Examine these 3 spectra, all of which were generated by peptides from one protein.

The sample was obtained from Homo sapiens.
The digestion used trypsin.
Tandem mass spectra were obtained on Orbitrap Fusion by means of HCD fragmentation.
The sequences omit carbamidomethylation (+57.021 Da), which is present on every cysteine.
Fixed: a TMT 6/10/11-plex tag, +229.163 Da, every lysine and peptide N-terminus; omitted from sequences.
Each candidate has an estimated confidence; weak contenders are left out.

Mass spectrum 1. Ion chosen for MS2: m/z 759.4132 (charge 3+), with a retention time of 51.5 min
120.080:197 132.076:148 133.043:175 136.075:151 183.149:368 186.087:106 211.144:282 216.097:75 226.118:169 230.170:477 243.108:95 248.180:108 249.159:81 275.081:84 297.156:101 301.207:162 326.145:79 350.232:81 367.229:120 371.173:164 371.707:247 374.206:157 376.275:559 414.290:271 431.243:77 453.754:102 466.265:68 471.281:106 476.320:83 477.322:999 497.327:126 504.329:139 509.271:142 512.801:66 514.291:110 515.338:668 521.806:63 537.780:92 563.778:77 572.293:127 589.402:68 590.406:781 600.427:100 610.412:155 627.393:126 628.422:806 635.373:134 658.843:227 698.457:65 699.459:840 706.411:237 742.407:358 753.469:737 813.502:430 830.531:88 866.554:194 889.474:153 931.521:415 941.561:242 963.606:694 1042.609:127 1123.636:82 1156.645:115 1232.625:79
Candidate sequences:
1) HFLDFQGSAIPQAMQK (99%)
Peak annotations: 120.080: imm(F) | 216.097: internal GSA | 230.170: intact tag | 297.156: internal PQA | 367.229: b1 | 371.707: b4++ | 376.275: y1 | 466.265: y6++ | 504.329: y2 | 509.271: b6++ | 514.291: b2 | 537.780: b7++ | 572.293: b8-H2O++ | 635.373: y3 | 706.411: y4 | 742.407: b4 | 889.474: b5 | 931.521: y6 | 1232.625: b9

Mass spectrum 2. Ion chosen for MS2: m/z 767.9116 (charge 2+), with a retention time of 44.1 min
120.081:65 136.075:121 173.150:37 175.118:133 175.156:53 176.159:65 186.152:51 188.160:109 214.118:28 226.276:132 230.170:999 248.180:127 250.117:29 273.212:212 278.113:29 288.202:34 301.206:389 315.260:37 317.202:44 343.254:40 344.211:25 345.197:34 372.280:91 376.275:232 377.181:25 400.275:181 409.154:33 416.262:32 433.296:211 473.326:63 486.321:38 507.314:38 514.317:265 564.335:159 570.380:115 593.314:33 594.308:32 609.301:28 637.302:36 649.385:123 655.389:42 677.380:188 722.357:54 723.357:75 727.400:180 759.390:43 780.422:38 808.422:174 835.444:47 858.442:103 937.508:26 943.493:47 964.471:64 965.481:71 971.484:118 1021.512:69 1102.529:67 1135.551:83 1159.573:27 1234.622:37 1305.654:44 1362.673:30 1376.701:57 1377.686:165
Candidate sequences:
1) AVNYMYMGK (99%)
Peak annotations: 136.075: imm(Y) | 214.118: internal VN | 230.170: intact tag | 250.117: internal NY-CO | 273.212: a1 | 278.113: internal NY | 301.206: b1 | 372.280: a2 | 376.275: y1 | 377.181: internal VNY | 400.275: b2 | 409.154: internal NYM | 433.296: y2 | 486.321: a3 | 514.317: b3 | 564.335: y3 | 609.301: y8-NH3++ | 649.385: a4 | 677.380: b4 | 727.400: y4 | 780.422: a5 | 808.422: b5 | 858.442: y5 | 943.493: a6 | 971.484: b6 | 1021.512: y6 | 1102.529: b7 | 1135.551: y7 | 1234.622: y8

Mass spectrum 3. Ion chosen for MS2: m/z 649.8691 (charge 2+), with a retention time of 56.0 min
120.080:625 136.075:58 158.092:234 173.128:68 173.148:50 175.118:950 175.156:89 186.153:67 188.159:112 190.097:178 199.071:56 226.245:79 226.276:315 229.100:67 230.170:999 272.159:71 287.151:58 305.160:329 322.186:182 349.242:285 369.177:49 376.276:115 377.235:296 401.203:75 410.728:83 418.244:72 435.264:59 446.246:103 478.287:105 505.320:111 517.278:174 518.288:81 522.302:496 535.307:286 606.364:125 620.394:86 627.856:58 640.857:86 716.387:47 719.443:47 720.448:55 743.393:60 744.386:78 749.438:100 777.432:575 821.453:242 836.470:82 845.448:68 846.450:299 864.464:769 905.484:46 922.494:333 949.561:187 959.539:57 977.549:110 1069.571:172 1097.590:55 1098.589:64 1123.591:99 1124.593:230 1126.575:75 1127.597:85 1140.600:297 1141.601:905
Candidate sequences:
1) FTGLESIFR (99%)
Peak annotations: 120.080: imm(F) | 158.092: y1-NH3 | 175.118: y1 | 230.170: intact tag | 272.159: internal TGL | 305.160: y2-NH3 | 322.186: y2 | 349.242: a1 | 377.235: b1 | 401.203: internal TGLE | 418.244: y3-NH3 | 478.287: b2 | 522.302: y4 | 535.307: b3 | 640.857: parent-H2O++ | 749.438: a5 | 777.432: b5 | 821.453: y7 | 836.470: a6 | 846.450: b6-H2O | 864.464: b6 | 922.494: y8 | 959.539: b7-H2O | 977.549: b7

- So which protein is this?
  Prostaglandin reductase 3 (PTGR3, Q8N4Q0).

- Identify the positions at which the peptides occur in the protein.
  HFLDFQGSAIPQAMQK (20-35), FTGLESIFR (343-351), AVNYMYMGK (352-360).

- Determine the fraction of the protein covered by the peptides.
  9% of the sequence (34 out of 377 residues).